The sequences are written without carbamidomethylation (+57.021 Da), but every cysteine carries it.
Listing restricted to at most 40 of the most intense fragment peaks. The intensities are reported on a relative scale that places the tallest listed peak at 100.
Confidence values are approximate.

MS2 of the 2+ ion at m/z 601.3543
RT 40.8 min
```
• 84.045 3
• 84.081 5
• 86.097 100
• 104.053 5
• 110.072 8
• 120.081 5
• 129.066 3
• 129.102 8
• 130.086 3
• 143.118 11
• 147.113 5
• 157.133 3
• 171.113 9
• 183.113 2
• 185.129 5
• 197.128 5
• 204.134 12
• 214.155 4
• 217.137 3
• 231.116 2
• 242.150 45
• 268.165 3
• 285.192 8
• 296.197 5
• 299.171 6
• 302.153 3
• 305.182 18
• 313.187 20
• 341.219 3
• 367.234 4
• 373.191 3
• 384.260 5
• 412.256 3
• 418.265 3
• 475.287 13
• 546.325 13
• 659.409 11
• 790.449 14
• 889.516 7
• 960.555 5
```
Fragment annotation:
- 147.113: y1 +K
- 204.134: y2 +G
- 305.182: y3 +T
- 418.265: y4 +L
- 475.287: y5 +G
- 546.325: y6 +A
- 659.409: y7 +L
- 790.449: y8 +M
- 889.516: y9 +V
- 960.555: y10 +A
- 129.066: b2 +AG
- 242.150: b3 +I
- 313.187: b4 +A
- 412.256: b5 +V
- 129.102: y1-18
- 130.086: y1-17
- 214.155: a3
- 285.192: a4
- 384.260: a5
- 143.118: internal-GI-28
- 157.133: internal-IA-28
- 171.113: internal-GI
- 185.129: internal-IA
- 231.116: internal-VM
- 302.153: internal-AVM
- 341.219: internal-GIAV
- 373.191: internal-MLAG
- 84.081: immonium K-17
- 86.097: immonium L/I
- 104.053: immonium M
First choice: AGIAVMLAGLTGK
Match confidence: 99%
PTMs: none | Mass error: +3.3 ppm | Intensity explained: 89% | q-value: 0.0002 | Residues whose order the peaks leave open: A1-G2

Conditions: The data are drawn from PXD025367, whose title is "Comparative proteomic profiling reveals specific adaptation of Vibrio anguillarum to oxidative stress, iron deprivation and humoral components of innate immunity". Conditions of this sample: organism: Vibrio anguillarum. Enzyme used for proteolysis: trypsin. MS instrument: Q Exactive | fragmentation: HCD.